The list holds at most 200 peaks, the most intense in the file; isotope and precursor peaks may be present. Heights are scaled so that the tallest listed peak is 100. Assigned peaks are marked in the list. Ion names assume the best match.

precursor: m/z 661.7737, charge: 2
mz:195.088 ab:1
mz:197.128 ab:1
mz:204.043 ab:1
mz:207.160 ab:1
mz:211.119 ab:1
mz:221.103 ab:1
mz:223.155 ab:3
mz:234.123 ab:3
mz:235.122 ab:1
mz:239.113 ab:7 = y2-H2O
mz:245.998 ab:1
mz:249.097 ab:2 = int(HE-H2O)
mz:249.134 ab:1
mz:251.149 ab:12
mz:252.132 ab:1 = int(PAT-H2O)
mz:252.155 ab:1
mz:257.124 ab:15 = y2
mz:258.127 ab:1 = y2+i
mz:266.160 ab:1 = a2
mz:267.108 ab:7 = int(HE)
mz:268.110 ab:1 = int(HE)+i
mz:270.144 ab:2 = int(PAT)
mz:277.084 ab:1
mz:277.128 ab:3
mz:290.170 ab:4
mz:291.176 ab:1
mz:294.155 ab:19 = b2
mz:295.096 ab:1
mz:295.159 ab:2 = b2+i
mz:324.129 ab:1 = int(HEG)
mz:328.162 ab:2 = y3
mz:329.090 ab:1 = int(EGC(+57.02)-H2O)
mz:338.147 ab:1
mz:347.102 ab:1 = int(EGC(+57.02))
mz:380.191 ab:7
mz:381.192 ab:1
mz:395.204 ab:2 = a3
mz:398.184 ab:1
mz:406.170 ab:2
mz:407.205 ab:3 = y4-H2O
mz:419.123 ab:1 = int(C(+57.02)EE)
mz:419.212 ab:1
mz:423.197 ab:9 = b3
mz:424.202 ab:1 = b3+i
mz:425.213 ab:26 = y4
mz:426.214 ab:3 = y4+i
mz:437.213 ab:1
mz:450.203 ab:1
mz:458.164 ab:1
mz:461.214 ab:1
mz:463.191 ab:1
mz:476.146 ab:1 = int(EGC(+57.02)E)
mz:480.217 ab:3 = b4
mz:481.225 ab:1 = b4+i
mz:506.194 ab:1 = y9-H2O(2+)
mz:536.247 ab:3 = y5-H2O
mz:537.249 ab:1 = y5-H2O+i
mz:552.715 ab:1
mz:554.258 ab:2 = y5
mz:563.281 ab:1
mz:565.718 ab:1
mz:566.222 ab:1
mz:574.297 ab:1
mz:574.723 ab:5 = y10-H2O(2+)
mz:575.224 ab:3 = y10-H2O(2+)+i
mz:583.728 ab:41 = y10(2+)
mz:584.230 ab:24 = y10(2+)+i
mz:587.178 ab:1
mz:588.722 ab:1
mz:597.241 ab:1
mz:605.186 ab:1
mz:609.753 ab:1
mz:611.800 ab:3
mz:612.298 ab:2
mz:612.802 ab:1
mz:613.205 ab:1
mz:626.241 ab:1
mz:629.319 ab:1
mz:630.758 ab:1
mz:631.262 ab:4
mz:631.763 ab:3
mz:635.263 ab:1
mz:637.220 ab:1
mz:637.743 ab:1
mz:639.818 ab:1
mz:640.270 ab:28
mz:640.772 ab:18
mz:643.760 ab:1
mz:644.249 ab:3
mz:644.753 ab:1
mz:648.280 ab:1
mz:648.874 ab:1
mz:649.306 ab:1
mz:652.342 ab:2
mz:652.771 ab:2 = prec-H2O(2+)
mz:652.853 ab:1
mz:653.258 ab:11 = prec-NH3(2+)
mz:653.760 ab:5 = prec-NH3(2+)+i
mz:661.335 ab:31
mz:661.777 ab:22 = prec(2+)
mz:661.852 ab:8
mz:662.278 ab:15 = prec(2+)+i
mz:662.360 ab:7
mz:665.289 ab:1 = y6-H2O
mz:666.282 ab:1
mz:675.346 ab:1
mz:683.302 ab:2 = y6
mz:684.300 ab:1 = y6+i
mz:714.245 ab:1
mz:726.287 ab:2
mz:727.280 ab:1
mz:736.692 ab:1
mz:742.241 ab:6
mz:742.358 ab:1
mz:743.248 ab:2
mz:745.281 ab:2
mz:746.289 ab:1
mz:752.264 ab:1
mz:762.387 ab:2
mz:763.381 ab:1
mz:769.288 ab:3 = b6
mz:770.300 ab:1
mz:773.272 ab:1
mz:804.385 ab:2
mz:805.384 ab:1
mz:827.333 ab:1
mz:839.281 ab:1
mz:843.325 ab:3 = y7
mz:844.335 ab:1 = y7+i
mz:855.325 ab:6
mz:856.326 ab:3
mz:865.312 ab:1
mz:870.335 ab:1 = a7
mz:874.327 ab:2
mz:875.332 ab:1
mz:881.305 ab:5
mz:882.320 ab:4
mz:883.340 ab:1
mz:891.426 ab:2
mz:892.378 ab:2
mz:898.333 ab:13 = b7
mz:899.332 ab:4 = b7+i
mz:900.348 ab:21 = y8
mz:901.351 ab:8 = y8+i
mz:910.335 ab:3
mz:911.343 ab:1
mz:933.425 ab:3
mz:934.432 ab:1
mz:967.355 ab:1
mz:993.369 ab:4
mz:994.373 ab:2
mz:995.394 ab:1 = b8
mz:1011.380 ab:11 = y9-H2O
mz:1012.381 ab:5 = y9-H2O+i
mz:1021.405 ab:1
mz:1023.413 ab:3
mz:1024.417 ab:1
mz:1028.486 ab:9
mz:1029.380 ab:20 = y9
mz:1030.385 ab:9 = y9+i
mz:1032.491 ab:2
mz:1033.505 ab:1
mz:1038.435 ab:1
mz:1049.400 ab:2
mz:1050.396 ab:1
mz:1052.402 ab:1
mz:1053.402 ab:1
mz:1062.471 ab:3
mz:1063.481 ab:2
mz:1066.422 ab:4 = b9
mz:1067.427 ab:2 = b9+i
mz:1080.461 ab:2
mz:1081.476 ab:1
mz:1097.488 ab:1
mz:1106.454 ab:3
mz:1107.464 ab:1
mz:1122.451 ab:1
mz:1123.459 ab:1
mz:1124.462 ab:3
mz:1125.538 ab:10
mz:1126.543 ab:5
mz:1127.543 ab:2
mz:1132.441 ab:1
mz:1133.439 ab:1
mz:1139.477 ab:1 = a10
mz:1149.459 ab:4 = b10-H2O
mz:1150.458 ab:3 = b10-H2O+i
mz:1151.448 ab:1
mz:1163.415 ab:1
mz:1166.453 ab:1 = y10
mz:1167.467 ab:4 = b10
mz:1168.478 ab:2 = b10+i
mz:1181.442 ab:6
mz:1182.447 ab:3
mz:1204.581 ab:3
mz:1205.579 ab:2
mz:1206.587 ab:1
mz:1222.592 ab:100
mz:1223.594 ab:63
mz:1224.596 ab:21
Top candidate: (+43.01)-IHEGC(+57.02)EEPATH [near certain, 99%]
Theoretical neutral mass: 1321.5357 Da
Intensity explained: 42%
From protein: Clathrin heavy chain 1 (CLTC, Q00610)
Location: 866-876
Taxon: Homo sapiens
Order not shown by the fragments: none

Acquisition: Derived from Homo sapiens. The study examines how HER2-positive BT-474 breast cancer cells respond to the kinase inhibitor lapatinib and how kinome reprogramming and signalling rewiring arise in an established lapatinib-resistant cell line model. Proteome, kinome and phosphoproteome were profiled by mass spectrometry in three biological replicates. Recorded for this sample: strain: BT-474; material: cultured breast cancer cells; extract: full proteome, hydrophilic strong anion exchange fractionation; fraction: 22. Ion dissociation was performed by HCD.